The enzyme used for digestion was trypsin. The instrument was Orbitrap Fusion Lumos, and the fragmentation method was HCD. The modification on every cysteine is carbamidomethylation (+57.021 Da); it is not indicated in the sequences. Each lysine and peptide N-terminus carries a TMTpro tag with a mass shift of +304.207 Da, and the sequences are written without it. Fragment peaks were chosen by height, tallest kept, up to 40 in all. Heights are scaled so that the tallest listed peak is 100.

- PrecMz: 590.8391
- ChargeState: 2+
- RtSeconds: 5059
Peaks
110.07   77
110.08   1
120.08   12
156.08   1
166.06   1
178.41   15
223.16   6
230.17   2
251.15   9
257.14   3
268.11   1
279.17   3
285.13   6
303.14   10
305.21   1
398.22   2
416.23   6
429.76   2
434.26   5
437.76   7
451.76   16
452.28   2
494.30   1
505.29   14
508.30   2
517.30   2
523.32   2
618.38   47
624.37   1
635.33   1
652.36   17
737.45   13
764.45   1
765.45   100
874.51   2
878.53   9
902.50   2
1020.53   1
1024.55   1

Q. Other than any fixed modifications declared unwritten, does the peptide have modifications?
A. No reportable modification.

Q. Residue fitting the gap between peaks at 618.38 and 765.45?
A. Gap 147.07: phenylalanine (F), residue mass 147.07.

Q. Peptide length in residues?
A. It contains 7 residues.

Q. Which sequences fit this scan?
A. EALFHLF
Reliability: 99%

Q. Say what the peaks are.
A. 110.07 (immonium H), 120.08 (immonium F), 223.16 (int(HL-28)), 251.15 (int(HL)), 257.14 (int(FH-28)), 279.17 (y2), 285.13 (int(FH)), 305.21 (intact tag), 398.22 (y3-18), 416.23 (y3), 434.26 (b1), 451.76 (b5(2+)), 505.29 (b2), 508.30 (b6(2+)), 618.38 (b3), 737.45 (a4), 765.45 (b4), 874.51 (a5), 902.50 (b5)

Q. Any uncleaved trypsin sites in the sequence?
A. None present.